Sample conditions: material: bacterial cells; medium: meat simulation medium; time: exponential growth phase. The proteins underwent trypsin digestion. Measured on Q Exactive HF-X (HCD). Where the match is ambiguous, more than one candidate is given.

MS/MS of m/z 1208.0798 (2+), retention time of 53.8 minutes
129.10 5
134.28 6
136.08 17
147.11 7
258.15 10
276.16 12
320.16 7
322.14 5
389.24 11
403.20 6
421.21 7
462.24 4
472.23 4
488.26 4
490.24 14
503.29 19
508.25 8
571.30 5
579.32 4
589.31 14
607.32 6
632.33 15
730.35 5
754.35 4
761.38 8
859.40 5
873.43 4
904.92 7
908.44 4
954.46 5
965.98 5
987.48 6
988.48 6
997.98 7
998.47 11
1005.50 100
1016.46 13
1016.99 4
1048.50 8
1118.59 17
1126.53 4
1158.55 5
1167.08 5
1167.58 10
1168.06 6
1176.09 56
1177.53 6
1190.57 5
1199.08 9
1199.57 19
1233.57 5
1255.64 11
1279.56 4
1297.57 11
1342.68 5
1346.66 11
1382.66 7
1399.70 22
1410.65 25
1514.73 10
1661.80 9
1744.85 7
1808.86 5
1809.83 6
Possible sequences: {"VGYTSVM[Oxidation]FDGSHLPFEENLEK": "99%"}
Modifications: oxidation on M7
Monoisotopic mass: 2414.1100 Da
Bonds covered: 18 of 20
Stretches of unproven order: V1-Y3
Assigned peaks:
129.10 → a(2)
136.08 → imm(Y)
147.11 → y(1)
258.15 → y(2)-H2O
276.16 → y(2)
320.16 → b(3)
322.14 → int GYT
389.24 → y(3)
403.20 → b(4)-H2O
421.21 → b(4)
490.24 → b(5)-H2O
503.29 → y(4)
508.25 → b(5)
579.32 → a(6)
589.31 → b(6)-H2O
607.32 → b(6)
632.33 → y(5)
730.35 → int PFEENL
754.35 → b(7)
761.38 → y(6)
904.92 → y(15)++
908.44 → y(7)
954.46 → y(16)++
965.98 → y(17)-CH4SO++
988.48 → y(8)-NH3
997.98 → y(17)++
998.47 → y(17)++ iso1
1005.50 → y(8)
1048.50 → y(18)++
1118.59 → y(9)
1199.57 → precursor-NH3++
1233.57 → b(12)-CH4SO
1255.64 → y(10)
1279.56 → b(12)-H2O
1297.57 → b(12)
1342.68 → y(11)
1346.66 → b(13)-CH4SO
1382.66 → a(13)
1399.70 → y(12)
1410.65 → b(13)
1514.73 → y(13)
1661.80 → y(14)
1744.85 → y(15)-CH4SO